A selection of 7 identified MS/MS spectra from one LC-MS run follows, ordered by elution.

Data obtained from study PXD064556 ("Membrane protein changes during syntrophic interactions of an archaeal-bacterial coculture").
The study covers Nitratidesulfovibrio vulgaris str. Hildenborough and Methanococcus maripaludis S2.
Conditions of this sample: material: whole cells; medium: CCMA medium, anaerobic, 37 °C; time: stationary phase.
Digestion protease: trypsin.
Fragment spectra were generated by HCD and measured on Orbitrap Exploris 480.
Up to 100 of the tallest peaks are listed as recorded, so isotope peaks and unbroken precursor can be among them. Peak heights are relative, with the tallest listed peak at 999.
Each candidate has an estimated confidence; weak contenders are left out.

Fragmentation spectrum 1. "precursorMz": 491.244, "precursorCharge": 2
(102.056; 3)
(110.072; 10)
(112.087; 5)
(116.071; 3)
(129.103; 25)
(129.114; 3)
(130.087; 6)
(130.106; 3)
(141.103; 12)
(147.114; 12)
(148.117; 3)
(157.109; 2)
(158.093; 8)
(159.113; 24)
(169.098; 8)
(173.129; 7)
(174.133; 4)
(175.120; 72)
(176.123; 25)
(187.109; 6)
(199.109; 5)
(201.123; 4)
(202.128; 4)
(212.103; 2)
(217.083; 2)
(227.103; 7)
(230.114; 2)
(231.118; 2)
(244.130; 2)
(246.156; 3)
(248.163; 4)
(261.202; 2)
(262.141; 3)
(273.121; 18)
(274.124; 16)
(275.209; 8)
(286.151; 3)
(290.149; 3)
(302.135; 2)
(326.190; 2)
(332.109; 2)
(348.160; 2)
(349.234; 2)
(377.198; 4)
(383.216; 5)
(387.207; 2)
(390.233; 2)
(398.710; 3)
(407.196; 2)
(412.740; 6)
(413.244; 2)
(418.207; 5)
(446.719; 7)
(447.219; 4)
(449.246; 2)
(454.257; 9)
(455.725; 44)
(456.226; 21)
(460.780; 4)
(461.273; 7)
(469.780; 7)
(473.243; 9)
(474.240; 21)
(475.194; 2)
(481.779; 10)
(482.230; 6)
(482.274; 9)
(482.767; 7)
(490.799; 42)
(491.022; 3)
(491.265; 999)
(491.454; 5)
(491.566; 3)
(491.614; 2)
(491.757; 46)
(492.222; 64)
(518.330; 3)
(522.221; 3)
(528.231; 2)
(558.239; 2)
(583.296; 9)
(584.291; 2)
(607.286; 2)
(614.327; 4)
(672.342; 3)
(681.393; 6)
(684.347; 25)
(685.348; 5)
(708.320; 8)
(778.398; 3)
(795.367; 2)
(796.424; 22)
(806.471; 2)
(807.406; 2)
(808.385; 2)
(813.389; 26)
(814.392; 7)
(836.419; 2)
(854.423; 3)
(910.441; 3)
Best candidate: APETEAHAR
Est. probability: 0.99
Close rivals: nothing close
Formula: C40H64N14O15
Observed mass: 980.473 Da
Order not fixed by the main ion series: none
Peak annotations:
m/z 102.056: E immonium
m/z 110.072: H immonium
m/z 112.087: R-NH3 immonium
m/z 129.114: R immonium
m/z 141.103: a2
m/z 157.109: y1-H2O
m/z 158.093: y1-NH3
m/z 169.098: b2
m/z 175.120: y1
m/z 176.123: y1 iso1
m/z 199.109: int(PE-CO)
m/z 227.103: int(PE)
m/z 246.156: y2
m/z 302.135: int(TEA)
m/z 383.216: y3
m/z 407.196: y7²⁺
m/z 446.719: y8-H2O²⁺
m/z 447.219: y8-H2O²⁺ iso1
m/z 454.257: y4
m/z 455.725: y8²⁺
m/z 456.226: y8²⁺ iso1
m/z 528.231: b5
m/z 583.296: y5
m/z 684.347: y6
m/z 685.348: y6 iso1
m/z 813.389: y7
m/z 814.392: y7 iso1
m/z 910.441: y8

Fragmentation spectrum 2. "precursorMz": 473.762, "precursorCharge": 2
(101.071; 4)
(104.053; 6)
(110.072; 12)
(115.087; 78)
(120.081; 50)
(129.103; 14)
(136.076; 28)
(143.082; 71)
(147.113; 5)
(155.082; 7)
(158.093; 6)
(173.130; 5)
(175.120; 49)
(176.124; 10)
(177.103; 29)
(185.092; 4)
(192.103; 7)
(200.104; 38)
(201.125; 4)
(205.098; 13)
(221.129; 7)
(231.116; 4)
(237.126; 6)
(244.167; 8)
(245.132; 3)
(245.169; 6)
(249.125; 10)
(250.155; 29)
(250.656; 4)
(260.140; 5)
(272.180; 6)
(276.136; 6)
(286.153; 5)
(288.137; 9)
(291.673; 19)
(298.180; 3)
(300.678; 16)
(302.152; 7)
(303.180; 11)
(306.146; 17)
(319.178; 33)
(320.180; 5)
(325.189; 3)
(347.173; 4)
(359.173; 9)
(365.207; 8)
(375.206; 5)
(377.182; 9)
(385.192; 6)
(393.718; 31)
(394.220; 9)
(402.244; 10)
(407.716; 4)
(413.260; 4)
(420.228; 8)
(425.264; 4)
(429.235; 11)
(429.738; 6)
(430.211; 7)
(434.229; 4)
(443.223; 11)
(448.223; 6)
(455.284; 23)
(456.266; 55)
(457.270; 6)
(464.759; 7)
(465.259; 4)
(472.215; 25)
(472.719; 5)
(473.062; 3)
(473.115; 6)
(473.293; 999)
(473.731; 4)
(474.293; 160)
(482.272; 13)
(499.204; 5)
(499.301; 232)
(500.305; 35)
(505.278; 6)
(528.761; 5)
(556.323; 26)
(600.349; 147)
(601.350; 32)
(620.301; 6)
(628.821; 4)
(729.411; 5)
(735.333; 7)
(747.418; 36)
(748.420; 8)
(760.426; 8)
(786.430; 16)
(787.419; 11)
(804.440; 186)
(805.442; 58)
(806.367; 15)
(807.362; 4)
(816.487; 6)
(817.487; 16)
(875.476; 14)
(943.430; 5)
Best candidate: AAGFTPVQR
Est. probability: 0.99
Close rivals: nothing close
Formula: C42H67N13O12
Observed mass: 945.509 Da
Order not fixed by the main ion series: none
Peak annotations:
m/z 101.071: Q immonium
m/z 115.087: a2
m/z 120.081: F immonium
m/z 143.082: b2
m/z 158.093: y1-NH3
m/z 175.120: y1
m/z 176.124: y1 iso1
m/z 177.103: int(GF-CO)
m/z 200.104: b3
m/z 205.098: int(GF)
m/z 221.129: int(FT-CO)
m/z 249.125: int(FT)
m/z 250.155: y4²⁺
m/z 250.656: y4²⁺ iso1
m/z 276.136: int(AGF)
m/z 286.153: y2-NH3
m/z 288.137: int(GFT-H2O)
m/z 291.673: y5-H2O²⁺
m/z 298.180: int(TPV)
m/z 300.678: y5²⁺
m/z 303.180: y2
m/z 306.146: int(GFT)
m/z 319.178: a4
m/z 320.180: a4 iso1
m/z 325.189: int(PVQ)
m/z 347.173: b4
m/z 365.207: y6-H2O²⁺
m/z 377.182: int(AGFT)
m/z 393.718: y7-H2O²⁺
m/z 394.220: y7-H2O²⁺ iso1
m/z 402.244: y3
m/z 420.228: a5
m/z 429.235: y8-H2O²⁺
m/z 429.738: y8-H2O²⁺ iso1
m/z 430.211: b5-H2O
m/z 448.223: b5
m/z 464.759: precursor-H2O²⁺
m/z 465.259: precursor-H2O²⁺ iso1
m/z 482.272: y4-NH3
m/z 499.301: y4
m/z 500.305: y4 iso1
m/z 600.349: y5
m/z 601.350: y5 iso1
m/z 729.411: y6-H2O
m/z 747.418: y6
m/z 748.420: y6 iso1
m/z 786.430: y7-H2O
m/z 787.419: y7-NH3
m/z 804.440: y7
m/z 805.442: y7 iso1
m/z 875.476: y8

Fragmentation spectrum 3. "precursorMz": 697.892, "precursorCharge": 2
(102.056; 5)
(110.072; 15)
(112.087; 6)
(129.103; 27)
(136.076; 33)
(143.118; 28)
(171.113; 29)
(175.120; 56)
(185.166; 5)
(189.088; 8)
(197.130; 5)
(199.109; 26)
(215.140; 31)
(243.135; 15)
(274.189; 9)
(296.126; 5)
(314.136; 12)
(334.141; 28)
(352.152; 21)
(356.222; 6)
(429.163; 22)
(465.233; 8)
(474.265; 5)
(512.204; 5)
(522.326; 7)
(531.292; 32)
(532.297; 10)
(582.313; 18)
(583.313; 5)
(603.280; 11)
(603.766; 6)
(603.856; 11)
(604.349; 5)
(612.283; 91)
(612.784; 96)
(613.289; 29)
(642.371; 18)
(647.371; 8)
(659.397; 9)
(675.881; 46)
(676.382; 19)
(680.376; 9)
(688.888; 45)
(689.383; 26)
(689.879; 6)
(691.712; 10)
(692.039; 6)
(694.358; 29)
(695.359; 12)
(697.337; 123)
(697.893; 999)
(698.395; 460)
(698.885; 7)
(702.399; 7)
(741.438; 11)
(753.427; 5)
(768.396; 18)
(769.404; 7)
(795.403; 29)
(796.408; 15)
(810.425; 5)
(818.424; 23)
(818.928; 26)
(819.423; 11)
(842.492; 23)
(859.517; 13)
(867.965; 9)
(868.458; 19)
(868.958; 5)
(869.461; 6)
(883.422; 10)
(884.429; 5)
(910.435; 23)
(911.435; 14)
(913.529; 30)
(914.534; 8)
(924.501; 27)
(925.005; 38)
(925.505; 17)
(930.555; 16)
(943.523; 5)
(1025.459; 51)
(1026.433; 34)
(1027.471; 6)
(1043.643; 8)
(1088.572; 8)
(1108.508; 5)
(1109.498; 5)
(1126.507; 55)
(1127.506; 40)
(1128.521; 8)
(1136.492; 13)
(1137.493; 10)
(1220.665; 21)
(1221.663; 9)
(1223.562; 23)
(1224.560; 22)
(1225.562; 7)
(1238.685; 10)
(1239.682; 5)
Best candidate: TSYLATVSQLRR
Est. probability: 0.99
Close rivals: nothing close
Formula: C60H103N19O19
Observed mass: 1393.769 Da
Order not fixed by the main ion series: T6-V7, S8-R11
Peak annotations:
m/z 112.087: R-NH3 immonium
m/z 136.076: Y immonium
m/z 175.120: y1
m/z 189.088: b2
m/z 334.141: b3-H2O
m/z 352.152: b3
m/z 465.233: b4
m/z 522.326: y9²⁺
m/z 603.856: y10²⁺
m/z 642.371: y5-NH3
m/z 647.371: y11²⁺
m/z 659.397: y5
m/z 688.888: precursor-H2O²⁺
m/z 697.893: precursor²⁺
m/z 698.395: precursor²⁺ iso1
m/z 741.438: y6-NH3
m/z 842.492: y7-NH3
m/z 859.517: y7
m/z 913.529: y8-NH3
m/z 914.534: y8-NH3 iso1
m/z 930.555: y8
m/z 1043.643: y9
m/z 1220.665: b11
m/z 1221.663: b11 iso1
Apparently also in the isolation window: GLPTDDTYGALDR, 2+, precursor 697.34. Ions: b2 171.113, y5 531.292, y6 694.358, y7 795.403, y8 910.435, y9 1025.459, y10 1126.507, y11 1223.562

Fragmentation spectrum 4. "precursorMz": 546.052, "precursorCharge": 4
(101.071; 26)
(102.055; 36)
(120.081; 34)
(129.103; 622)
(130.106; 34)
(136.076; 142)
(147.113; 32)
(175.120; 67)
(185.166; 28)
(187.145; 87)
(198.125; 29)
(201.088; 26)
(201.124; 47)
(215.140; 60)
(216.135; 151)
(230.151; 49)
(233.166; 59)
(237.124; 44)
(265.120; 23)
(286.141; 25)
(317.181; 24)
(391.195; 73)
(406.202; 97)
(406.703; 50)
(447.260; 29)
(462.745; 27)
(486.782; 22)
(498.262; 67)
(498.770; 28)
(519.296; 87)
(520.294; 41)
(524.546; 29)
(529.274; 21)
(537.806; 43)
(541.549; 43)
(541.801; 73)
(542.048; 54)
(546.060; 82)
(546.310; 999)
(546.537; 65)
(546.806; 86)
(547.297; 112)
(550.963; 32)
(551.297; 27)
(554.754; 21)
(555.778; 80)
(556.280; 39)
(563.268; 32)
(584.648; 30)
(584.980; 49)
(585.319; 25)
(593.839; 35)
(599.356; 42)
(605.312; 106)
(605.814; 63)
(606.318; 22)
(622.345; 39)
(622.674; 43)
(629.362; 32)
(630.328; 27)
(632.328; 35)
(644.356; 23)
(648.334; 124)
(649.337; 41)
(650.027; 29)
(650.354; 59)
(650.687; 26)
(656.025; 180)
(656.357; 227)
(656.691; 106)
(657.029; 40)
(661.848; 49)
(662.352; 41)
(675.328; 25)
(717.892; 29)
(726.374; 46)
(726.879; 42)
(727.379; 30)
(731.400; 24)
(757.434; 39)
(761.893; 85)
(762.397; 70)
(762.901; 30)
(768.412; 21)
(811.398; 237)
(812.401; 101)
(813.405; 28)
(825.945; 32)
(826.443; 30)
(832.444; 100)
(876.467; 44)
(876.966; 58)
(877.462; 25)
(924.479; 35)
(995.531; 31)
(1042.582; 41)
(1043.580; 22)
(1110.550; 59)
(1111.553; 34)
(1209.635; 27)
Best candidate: SKTLTKAEIVDAIYEKTDR
Est. probability: 0.98
Close rivals: nothing close
Formula: C95H161N25O33
Observed mass: 2180.179 Da
Order not fixed by the main ion series: S1-K2, T17-D18
Peak annotations:
m/z 102.055: E immonium
m/z 136.076: Y immonium
m/z 175.120: y1
m/z 187.145: int(TL-CO)
m/z 198.125: b2-H2O
m/z 201.088: int(AE)
m/z 215.140: int(TL)
m/z 216.135: b2
m/z 230.151: int(KT)
m/z 286.141: int(VDA)
m/z 317.181: b3
m/z 391.195: y3
m/z 406.202: y6²⁺
m/z 406.703: y6²⁺ iso1
m/z 462.745: y7²⁺
m/z 498.262: y8²⁺
m/z 519.296: y4
m/z 520.294: y4 iso1
m/z 541.549: precursor-H2O⁴⁺
m/z 541.801: precursor-NH3⁴⁺
m/z 542.048: precursor-NH3⁴⁺ iso1
m/z 550.963: y14³⁺
m/z 551.297: y14³⁺ iso1
m/z 555.778: y9²⁺
m/z 556.280: y9²⁺ iso1
m/z 584.648: y15³⁺
m/z 584.980: y15³⁺ iso1
m/z 585.319: y15³⁺ iso2
m/z 593.839: b11²⁺
m/z 605.312: y10²⁺
m/z 605.814: y10²⁺ iso1
m/z 606.318: y10²⁺ iso2
m/z 622.345: y16³⁺
m/z 622.674: y16³⁺ iso1
m/z 629.362: b12²⁺
m/z 630.328: y5-H2O
m/z 648.334: y5
m/z 649.337: y5 iso1
m/z 656.025: y17³⁺
m/z 656.357: y17³⁺ iso1
m/z 656.691: y17³⁺ iso2
m/z 657.029: y17³⁺ iso3
m/z 661.848: y11²⁺
m/z 662.352: y11²⁺ iso1
m/z 726.374: y12²⁺
m/z 726.879: y12²⁺ iso1
m/z 727.379: y12²⁺ iso2
m/z 761.893: y13²⁺
m/z 762.397: y13²⁺ iso1
m/z 762.901: y13²⁺ iso2
m/z 811.398: y6
m/z 812.401: y6 iso1
m/z 813.405: y6 iso2
m/z 825.945: y14²⁺
m/z 826.443: y14²⁺ iso1
m/z 876.467: y15²⁺
m/z 876.966: y15²⁺ iso1
m/z 877.462: y15²⁺ iso2
m/z 924.479: y7
m/z 995.531: y8
m/z 1110.550: y9
m/z 1111.553: y9 iso1

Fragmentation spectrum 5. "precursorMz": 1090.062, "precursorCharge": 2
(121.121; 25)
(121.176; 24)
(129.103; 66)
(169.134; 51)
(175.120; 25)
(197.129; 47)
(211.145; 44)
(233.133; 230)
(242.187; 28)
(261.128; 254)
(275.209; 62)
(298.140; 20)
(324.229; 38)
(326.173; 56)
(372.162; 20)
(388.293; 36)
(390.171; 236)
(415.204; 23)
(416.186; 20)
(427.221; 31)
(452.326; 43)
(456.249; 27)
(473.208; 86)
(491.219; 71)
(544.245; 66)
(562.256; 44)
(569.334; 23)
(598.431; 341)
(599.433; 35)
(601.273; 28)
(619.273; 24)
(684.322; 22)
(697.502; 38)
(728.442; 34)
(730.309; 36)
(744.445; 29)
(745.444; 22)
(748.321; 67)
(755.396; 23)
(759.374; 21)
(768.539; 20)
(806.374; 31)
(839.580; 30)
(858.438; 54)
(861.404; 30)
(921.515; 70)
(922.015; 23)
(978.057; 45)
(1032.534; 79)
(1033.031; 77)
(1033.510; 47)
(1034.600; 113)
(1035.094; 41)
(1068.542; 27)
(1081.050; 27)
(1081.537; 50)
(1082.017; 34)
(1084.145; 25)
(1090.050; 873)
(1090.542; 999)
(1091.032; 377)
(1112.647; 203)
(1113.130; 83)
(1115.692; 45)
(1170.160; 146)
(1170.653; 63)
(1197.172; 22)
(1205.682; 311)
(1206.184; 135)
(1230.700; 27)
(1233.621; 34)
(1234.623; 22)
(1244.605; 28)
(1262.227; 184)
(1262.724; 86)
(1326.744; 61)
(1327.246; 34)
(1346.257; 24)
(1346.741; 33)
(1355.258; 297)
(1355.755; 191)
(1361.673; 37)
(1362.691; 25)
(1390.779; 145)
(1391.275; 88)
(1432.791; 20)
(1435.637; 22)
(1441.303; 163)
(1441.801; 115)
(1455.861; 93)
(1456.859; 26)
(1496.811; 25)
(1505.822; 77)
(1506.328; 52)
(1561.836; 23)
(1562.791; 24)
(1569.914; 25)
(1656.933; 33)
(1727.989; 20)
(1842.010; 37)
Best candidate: IGFGGSVTVQSLNIAEQAMEK
Est. probability: 0.90
Close rivals: nothing close
Formula: C94H155N25O32S
Observed mass: 2178.109 Da
Order not fixed by the main ion series: I1-V9, S11-L12, N13-I14, A15-K21
Peak annotations:
m/z 129.103: y1-H2O
m/z 390.171: y3-NH3
m/z 806.374: y7
m/z 1033.510: y9
m/z 1081.050: precursor-H2O²⁺
m/z 1081.537: precursor-NH3²⁺
m/z 1233.621: y11
m/z 1234.623: y11 iso1
m/z 1361.673: y12
Apparently also in the isolation window: M[Oxidation]LETAGEIADGVLINASNPKDFEAAVPLIKK, 3+, precursor 1090.93. Ions: b2 261.128, y2 275.209, y3 388.293, b4 491.219, b5 562.256, y5 598.431, y6 697.502, b7 748.321, y7 768.539, y8 839.580, b8 861.404, y10 1115.692, y13 1455.861, y14 1569.914, y15 1656.933, y16 1727.989

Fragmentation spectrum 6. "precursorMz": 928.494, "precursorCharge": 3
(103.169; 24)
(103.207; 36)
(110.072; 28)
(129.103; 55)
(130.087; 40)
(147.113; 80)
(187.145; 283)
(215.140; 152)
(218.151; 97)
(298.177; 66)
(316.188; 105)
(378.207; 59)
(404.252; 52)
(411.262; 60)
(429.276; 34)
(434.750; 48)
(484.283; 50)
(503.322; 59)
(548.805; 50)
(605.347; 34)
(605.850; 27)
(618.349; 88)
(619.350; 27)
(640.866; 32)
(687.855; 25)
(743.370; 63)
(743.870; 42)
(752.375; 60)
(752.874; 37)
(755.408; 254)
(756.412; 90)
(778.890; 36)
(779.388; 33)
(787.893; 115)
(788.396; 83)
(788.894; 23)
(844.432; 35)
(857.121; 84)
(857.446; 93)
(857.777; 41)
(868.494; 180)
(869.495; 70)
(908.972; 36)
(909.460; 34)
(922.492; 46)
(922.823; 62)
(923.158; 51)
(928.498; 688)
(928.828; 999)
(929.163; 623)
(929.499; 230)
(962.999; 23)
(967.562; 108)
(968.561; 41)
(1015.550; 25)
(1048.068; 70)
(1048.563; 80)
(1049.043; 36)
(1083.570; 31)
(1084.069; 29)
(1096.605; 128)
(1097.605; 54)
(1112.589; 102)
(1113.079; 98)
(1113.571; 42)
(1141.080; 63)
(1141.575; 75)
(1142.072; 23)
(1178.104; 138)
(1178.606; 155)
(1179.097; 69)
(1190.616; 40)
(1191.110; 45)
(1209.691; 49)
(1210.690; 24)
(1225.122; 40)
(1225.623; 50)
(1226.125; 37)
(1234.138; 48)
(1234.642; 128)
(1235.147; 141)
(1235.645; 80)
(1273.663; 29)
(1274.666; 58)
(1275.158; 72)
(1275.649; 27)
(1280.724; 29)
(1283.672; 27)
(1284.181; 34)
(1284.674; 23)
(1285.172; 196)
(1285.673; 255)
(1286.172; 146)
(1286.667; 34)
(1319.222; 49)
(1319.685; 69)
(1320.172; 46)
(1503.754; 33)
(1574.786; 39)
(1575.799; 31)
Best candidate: TLTLMEGIREETEALEVLHDVSVAK
Est. probability: 0.99
Close rivals: nothing close
Formula: C120H203N31O42S
Observed mass: 2782.460 Da
Order not fixed by the main ion series: T1-L2, G7-I8
Peak annotations:
m/z 110.072: H immonium
m/z 129.103: y1-H2O
m/z 130.087: y1-NH3
m/z 147.113: y1
m/z 187.145: a2
m/z 215.140: b2
m/z 218.151: y2
m/z 298.177: b3-H2O
m/z 316.188: b3
m/z 378.207: y7²⁺
m/z 404.252: y4
m/z 411.262: b4-H2O
m/z 429.276: b4
m/z 434.750: y8²⁺
m/z 484.283: y9²⁺
m/z 503.322: y5
m/z 548.805: y10²⁺
m/z 605.347: y11²⁺
m/z 605.850: y11²⁺ iso1
m/z 618.349: y6
m/z 619.350: y6 iso1
m/z 640.866: y12²⁺
m/z 687.855: b12²⁺
m/z 743.370: b13-H2O²⁺
m/z 743.870: b13-H2O²⁺ iso1
m/z 752.375: b13²⁺
m/z 752.874: b13²⁺ iso1
m/z 755.408: y7
m/z 756.412: y7 iso1
m/z 778.890: b14-H2O²⁺
m/z 779.388: b14-H2O²⁺ iso1
m/z 787.893: b14²⁺
m/z 788.396: b14²⁺ iso1
m/z 788.894: b14²⁺ iso2
m/z 844.432: b15²⁺
m/z 857.121: y23³⁺
m/z 868.494: y8
m/z 869.495: y8 iso1
m/z 908.972: b16²⁺
m/z 922.492: precursor-H2O³⁺
m/z 922.823: precursor-H2O³⁺ iso1
m/z 923.158: precursor-H2O³⁺ iso2
m/z 928.498: precursor³⁺
m/z 928.828: precursor³⁺ iso1
m/z 929.163: precursor³⁺ iso2
m/z 929.499: precursor³⁺ iso3
m/z 962.999: y17²⁺
m/z 967.562: y9
m/z 968.561: y9 iso1
m/z 1015.550: b9
m/z 1048.068: y19²⁺
m/z 1048.563: y19²⁺ iso1
m/z 1083.570: b19²⁺
m/z 1084.069: b19²⁺ iso1
m/z 1096.605: y10
m/z 1097.605: y10 iso1
m/z 1112.589: y20²⁺
m/z 1141.080: b20²⁺
m/z 1141.575: b20²⁺ iso1
m/z 1142.072: b20²⁺ iso2
m/z 1178.104: y21²⁺
m/z 1178.606: y21²⁺ iso1
m/z 1179.097: y21²⁺ iso2
m/z 1190.616: b21²⁺
m/z 1191.110: b21²⁺ iso1
m/z 1209.691: y11
m/z 1210.690: y11 iso1
m/z 1225.122: b22-H2O²⁺
m/z 1225.623: b22-H2O²⁺ iso1
m/z 1226.125: b22-H2O²⁺ iso2
m/z 1234.138: b22²⁺
m/z 1234.642: y22²⁺
m/z 1235.147: y22²⁺ iso1
m/z 1235.645: y22²⁺ iso2
m/z 1273.663: b11
m/z 1274.666: b23-H2O²⁺
m/z 1275.158: b23-H2O²⁺ iso1
m/z 1275.649: b23-H2O²⁺ iso2
m/z 1280.724: y12
m/z 1283.672: b23²⁺
m/z 1284.181: b23²⁺ iso1
m/z 1284.674: b23²⁺ iso2
m/z 1285.172: y23²⁺
m/z 1285.673: y23²⁺ iso1
m/z 1286.172: y23²⁺ iso2
m/z 1286.667: y23²⁺ iso3
m/z 1503.754: b13
m/z 1574.786: b14
m/z 1575.799: b14 iso1

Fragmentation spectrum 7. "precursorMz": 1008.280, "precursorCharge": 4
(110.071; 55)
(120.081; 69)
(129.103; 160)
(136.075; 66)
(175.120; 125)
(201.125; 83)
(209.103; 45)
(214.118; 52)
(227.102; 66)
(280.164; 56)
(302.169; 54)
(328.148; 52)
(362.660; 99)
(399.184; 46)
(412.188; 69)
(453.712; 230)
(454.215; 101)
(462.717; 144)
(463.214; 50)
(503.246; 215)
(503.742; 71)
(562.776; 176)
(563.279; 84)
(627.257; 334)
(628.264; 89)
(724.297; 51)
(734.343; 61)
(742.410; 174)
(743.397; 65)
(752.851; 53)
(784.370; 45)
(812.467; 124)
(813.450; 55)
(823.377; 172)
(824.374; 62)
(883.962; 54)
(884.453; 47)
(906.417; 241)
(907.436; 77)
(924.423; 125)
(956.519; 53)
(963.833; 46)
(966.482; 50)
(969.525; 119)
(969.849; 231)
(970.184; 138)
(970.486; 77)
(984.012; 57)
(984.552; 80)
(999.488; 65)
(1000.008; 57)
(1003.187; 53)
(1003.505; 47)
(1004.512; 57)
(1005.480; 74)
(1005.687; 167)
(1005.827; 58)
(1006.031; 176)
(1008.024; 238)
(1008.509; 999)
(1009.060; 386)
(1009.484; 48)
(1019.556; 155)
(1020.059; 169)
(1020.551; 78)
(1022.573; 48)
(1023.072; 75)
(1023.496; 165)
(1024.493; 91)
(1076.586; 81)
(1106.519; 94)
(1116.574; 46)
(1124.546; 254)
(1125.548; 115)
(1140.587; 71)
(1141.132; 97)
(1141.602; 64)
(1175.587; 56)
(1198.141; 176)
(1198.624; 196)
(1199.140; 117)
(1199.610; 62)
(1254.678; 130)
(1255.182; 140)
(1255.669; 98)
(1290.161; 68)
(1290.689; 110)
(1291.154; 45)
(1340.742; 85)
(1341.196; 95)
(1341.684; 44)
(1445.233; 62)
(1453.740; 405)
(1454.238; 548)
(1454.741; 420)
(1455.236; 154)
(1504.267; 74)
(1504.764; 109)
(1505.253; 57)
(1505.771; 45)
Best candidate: HAMTADPVTVTPETAIDEIASLMVDSKLHTLPVVENGK
Est. probability: 0.90
Close rivals: nothing close
Formula: C175H289N45O59S2
Observed mass: 4029.091 Da
Order not fixed by the main ion series: H1-A2, M3-D6, P12-E13, T14-A15, D17-I19, A20-L22, M23-L31, P32-K38
Peak annotations:
m/z 110.071: H immonium
m/z 129.103: y1-H2O
m/z 201.125: int(VT)
m/z 209.103: b2
m/z 227.102: int(PE)
m/z 302.169: int(TVT)
m/z 362.660: b7²⁺
m/z 412.188: b8²⁺
m/z 453.712: b9-H2O²⁺
m/z 454.215: b9-H2O²⁺ iso1
m/z 462.717: b9²⁺
m/z 463.214: b9²⁺ iso1
m/z 503.246: b10-H2O²⁺
m/z 562.776: b11²⁺
m/z 563.279: b11²⁺ iso1
m/z 627.257: b6
m/z 628.264: b6 iso1
m/z 724.297: b7
m/z 742.410: y7
m/z 752.851: b15-H2O²⁺
m/z 823.377: b8
m/z 824.374: b8 iso1
m/z 883.962: y16²⁺
m/z 906.417: b9-H2O
m/z 924.423: b9
m/z 969.525: y27³⁺
m/z 1003.187: y28³⁺
m/z 1005.480: b10-H2O
m/z 1019.556: y19²⁺
m/z 1020.059: y19²⁺ iso1
m/z 1023.496: b10
m/z 1024.493: b10 iso1
m/z 1076.586: y10-NH3
m/z 1106.519: b11-H2O
m/z 1124.546: b11
m/z 1125.548: b11 iso1
m/z 1198.141: y22²⁺
m/z 1254.678: y23²⁺
m/z 1255.182: y23²⁺ iso1
m/z 1340.742: y25²⁺
m/z 1453.740: y27²⁺
m/z 1454.238: y27²⁺ iso1
m/z 1454.741: y27²⁺ iso2
m/z 1455.236: y27²⁺ iso3
m/z 1504.267: y28²⁺
m/z 1504.764: y28²⁺ iso1
m/z 1505.253: y28²⁺ iso2